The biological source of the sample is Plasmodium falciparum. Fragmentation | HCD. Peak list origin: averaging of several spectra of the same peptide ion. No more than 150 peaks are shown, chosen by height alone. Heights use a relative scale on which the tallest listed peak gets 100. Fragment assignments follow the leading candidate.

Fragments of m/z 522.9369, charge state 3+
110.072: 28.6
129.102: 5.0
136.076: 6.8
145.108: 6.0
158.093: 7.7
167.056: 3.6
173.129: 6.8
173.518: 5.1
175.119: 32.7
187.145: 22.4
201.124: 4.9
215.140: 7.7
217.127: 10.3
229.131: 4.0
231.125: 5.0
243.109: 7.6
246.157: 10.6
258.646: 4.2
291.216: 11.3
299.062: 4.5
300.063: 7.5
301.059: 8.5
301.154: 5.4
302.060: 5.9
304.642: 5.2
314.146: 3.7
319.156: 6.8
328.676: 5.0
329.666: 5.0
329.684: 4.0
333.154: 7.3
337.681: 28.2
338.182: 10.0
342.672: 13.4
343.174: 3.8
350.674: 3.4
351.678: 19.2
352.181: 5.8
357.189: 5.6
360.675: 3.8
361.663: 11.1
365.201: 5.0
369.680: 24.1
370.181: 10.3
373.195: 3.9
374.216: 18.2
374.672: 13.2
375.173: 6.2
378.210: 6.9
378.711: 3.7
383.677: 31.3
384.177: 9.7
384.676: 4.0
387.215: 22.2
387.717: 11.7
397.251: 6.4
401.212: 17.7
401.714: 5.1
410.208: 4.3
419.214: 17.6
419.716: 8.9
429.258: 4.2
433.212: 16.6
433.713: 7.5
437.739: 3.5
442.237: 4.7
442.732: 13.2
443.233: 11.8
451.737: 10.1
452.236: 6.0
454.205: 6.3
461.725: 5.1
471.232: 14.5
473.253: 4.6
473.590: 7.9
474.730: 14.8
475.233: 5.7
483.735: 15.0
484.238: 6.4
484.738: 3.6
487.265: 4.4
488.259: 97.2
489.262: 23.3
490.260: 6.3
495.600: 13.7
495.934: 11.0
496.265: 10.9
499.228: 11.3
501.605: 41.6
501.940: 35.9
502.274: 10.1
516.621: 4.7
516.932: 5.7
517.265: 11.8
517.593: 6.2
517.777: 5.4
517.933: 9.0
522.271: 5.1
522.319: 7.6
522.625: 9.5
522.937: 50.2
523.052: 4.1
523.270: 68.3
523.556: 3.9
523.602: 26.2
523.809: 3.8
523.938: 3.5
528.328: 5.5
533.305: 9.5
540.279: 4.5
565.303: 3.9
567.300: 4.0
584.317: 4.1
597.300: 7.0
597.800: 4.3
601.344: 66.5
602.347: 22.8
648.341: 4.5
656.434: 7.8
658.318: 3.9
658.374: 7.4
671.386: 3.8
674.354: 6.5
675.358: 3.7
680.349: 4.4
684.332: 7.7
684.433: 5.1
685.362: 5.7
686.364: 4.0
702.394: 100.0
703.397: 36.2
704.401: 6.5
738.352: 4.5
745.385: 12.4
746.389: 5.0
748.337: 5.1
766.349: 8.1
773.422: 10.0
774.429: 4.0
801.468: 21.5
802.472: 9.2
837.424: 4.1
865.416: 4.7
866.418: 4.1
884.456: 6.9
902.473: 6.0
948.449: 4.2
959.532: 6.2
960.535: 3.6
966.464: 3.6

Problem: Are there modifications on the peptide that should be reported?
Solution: Yes, specifically an iTRAQ 4-plex tag on the N-terminus, carbamidomethylation on C2 and oxidation on M3.

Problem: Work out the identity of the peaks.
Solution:
- 145.108: whole tag
- 158.093: y1-NH3
- 173.129: int(TV-CO)
- 175.119: y1
- 187.145: int(TL-CO)
- 201.124: int(TV)
- 215.140: int(TL)
- 229.131: y2-NH3
- 231.125: b2^2
- 243.109: int(NQ)
- 246.157: y2
- 304.642: b3^2
- 314.146: int(NQA)
- 333.154: b4^2
- 357.189: y3-NH3
- 374.216: y3
- 374.672: b5-H2O^2
- 375.173: b5-H2O^2 isotope
- 383.677: b5^2
- 384.177: b5^2 isotope
- 384.676: b5^2 2nd isotope
- 433.212: b6^2
- 433.713: b6^2 isotope
- 471.232: y4-NH3
- 474.730: b7-H2O^2
- 475.233: b7-H2O^2 isotope
- 483.735: b7^2
- 484.238: b7^2 isotope
- 484.738: b7^2 2nd isotope
- 488.259: y4
- 489.262: y4 isotope
- 490.260: y4 2nd isotope
- 501.605: parent-CH4SO^3
- 501.940: parent-CH4SO^3 isotope
- 502.274: parent-CH4SO^3 2nd isotope
- 516.932: parent-H2O^3
- 517.265: parent-NH3^3
- 517.593: parent-NH3^3 isotope
- 517.933: parent-NH3^3 2nd isotope
- 522.937: parent^3
- 523.270: parent^3 isotope
- 523.602: parent^3 2nd isotope
- 523.938: parent^3 3rd isotope
- 540.279: b8^2
- 584.317: y5-NH3
- 597.300: b9^2
- 597.800: b9^2 isotope
- 601.344: y5
- 602.347: y5 isotope
- 685.362: y6-NH3
- 686.364: y6-NH3 isotope
- 702.394: y6
- 703.397: y6 isotope
- 704.401: y6 2nd isotope
- 738.352: a5
- 748.337: b5-H2O
- 766.349: b5
- 801.468: y7
- 802.472: y7 isotope
- 837.424: a6
- 865.416: b6
- 866.418: b6 isotope
- 902.473: b7-CH4SO
- 948.449: b7-H2O
- 959.532: y9
- 960.535: y9 isotope
- 966.464: b7

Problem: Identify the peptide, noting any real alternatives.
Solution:
1. [iTRAQ4plex]-RC[Carbamidomethyl]M[Oxidation]GTVTLNQAR, probability 0.99